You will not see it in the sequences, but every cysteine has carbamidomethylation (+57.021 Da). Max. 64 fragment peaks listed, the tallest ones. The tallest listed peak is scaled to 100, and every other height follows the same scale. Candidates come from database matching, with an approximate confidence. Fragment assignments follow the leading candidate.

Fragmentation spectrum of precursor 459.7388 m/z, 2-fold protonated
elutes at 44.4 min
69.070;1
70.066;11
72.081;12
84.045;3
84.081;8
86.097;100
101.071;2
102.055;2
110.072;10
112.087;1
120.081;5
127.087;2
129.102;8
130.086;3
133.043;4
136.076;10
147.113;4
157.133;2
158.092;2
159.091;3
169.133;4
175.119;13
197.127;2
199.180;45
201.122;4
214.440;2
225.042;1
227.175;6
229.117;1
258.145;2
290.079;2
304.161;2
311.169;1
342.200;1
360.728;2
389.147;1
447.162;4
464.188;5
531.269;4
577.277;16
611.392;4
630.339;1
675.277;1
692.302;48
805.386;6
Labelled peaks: 175.119 = y1, 304.161 = y2, 464.188 = y3, 577.277 = y4, 692.302 = y5, 805.386 = y6, 227.175 = b2, 342.200 = b3, 158.092 = y1-NH3, 447.162 = y3-NH3, 675.277 = y5-NH3, 199.180 = a2, 201.122 = internal ID-CO, 229.117 = internal ID, 290.079 = internal CE, 389.147 = internal DLC, 84.045 = immonium E-H2O, 86.097 = immonium L/I, 102.055 = immonium E, 112.087 = immonium R-NH3, 133.043 = immonium C(cam)
Sequences that fit:
#1 LIDLCER [very strong]
Modified residues: only the fixed ones; Chemical formula: C38H67N11O13S; Precursor error: -1.1 ppm; Bonds covered: 6 of 6; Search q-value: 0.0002; Order not fixed by the main ion series: none

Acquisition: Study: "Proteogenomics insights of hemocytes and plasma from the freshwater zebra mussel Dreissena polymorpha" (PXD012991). The sample comes from Dreissena polymorpha. Proteogenomic study of zebra mussel hemolymph combining RNA-seq-derived protein databases with shotgun proteomics to discover immune proteins in hemocytes and plasma. Four hemolymph-derived protein samples were analysed. Digestion protease: trypsin. Spectrometer: Q Exactive.